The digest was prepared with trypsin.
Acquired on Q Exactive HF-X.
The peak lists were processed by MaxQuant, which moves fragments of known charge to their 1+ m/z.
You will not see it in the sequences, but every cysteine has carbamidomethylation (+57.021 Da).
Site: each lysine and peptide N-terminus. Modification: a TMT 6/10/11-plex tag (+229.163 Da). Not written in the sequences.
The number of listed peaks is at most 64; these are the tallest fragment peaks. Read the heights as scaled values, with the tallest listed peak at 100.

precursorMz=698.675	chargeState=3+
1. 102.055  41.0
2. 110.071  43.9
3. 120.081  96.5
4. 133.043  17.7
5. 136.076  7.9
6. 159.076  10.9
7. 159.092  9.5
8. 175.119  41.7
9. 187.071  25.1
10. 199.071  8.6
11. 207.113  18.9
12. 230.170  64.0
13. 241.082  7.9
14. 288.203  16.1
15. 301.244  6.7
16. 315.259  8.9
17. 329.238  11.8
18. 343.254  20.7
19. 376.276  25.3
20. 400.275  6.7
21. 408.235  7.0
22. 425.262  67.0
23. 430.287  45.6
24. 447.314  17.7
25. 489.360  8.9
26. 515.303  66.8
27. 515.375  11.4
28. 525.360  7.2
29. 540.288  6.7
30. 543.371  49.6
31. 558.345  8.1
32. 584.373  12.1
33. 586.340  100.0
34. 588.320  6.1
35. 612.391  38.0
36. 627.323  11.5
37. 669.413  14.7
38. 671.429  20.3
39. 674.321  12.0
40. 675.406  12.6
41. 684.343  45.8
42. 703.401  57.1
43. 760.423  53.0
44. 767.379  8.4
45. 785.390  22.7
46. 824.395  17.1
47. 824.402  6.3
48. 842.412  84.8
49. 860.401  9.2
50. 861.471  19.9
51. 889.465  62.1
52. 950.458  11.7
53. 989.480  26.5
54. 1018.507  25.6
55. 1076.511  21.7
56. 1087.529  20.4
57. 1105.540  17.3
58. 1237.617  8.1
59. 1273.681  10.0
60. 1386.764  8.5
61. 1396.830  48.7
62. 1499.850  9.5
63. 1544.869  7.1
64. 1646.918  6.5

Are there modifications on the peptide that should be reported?
No, there is none to report.

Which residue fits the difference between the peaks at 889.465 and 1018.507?
Here the gap is 129.042, a match for glutamate (E) with its residue mass of 129.043.

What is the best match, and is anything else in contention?
LSLCGEESFGTGSDHIR (secure, 99%)

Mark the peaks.
175.12 → y1 +R
288.20 → y2 +I
425.26 → y3 +H
540.29 → y4 +D
627.32 → y5 +S
684.34 → y6 +G
785.39 → y7 +T
842.41 → y8 +G
989.48 → y9 +F
1076.51 → y10 +S
343.25 → b1 +L
430.29 → b2 +S
543.37 → b3 +L
703.40 → b4 +C
760.42 → b5 +G
889.47 → b6 +E
1018.51 → b7 +E
1105.54 → b8 +S
408.24 → y3-NH3
767.38 → y7-H2O
824.40 → y8-H2O
525.36 → b3-H2O
1087.53 → b8-H2O
315.26 → a1
515.38 → a3
675.41 → a4
861.47 → a6
159.08 → internal GT
187.07 → internal GE
102.06 → imm. E
110.07 → imm. H
120.08 → imm. F
133.04 → imm. C(cam)
230.17 → whole tag

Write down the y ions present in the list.
y1, y2, y3, y4, y5, y6, y7, y8, y9 and y10.

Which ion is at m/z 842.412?
m/z 842.412 is assigned as y8, that is, the last 8 residues (GTGSDHIR), charge 1+.

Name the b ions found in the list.
b1, b2, b3, b4, b5, b6, b7 and b8.

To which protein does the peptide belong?
Phosphoglucomutase-1 (PGM1, P36871), residues 371 to 387.